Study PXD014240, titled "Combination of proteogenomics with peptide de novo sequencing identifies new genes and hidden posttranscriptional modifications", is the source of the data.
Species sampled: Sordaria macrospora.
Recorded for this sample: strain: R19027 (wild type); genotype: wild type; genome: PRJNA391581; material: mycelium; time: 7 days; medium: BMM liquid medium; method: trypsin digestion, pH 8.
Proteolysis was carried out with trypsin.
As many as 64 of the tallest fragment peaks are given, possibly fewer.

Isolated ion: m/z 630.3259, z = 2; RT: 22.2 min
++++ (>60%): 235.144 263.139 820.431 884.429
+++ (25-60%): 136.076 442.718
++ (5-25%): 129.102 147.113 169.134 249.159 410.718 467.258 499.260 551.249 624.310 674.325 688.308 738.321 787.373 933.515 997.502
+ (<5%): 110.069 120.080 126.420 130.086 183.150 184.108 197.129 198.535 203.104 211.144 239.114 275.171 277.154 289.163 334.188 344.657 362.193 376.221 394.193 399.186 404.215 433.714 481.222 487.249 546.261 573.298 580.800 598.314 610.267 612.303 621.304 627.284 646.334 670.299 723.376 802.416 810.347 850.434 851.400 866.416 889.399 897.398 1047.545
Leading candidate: VYLPVHM[Oxidation]EGAK (almost certain)
Elemental formula: C57H90N14O16S
Theoretical neutral mass: 1258.6380 Da
Error: -0.6 ppm
Backbone bonds with an ion: 8 of 10
From protein: Formamidase (SMACR_03522, A0A8S9A2L7)
Species: Sordaria macrospora
Measured neutral mass: 1258.637 Da
Order not shown by the fragments: V1-Y2, G9-A10
Matched peaks: 147.11 -> y1, 275.17 -> y3, 404.22 -> y4, 551.25 -> y5, 688.31 -> y6, 344.66 -> y6^2, 787.37 -> y7, 394.19 -> y7^2, 884.43 -> y8, 442.72 -> y8^2, 499.26 -> y9^2, 263.14 -> b2, 376.22 -> b3, 129.10 -> y1-H2O, 130.09 -> y1-NH3, 487.25 -> y5-CH4SO, 624.31 -> y6-CH4SO, 670.30 -> y6-H2O, 723.38 -> y7-CH4SO, 362.19 -> y7-CH4SO^2, 820.43 -> y8-CH4SO, 866.42 -> y8-H2O, 410.72 -> y8-CH4SO^2, 433.71 -> y8-H2O^2, 933.52 -> y9-CH4SO, 467.26 -> y9-CH4SO^2, 235.14 -> a2, 169.13 -> internal-PV-CO, 183.15 -> internal-LP-CO, 197.13 -> internal-PV, 211.14 -> internal-LP, 249.16 -> internal-YL-CO, 277.15 -> internal-YL, 334.19 -> internal-PVH, 481.22 -> internal-PVHM[Oxidation], 610.27 -> internal-PVHM[Oxidation]E, 110.07 -> H immonium, 136.08 -> Y immonium